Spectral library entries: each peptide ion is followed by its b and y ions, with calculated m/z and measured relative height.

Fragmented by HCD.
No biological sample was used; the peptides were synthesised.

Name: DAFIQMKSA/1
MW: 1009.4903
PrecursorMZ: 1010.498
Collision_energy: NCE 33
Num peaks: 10
187.0713 11 b2
305.1819 15 y3
334.1397 100 b3
436.2224 10 y4
447.2238 29 b4
564.2810 6 y5
575.2824 9 b5
677.3651 2 y6
706.3229 5 b6
921.4499 6 b8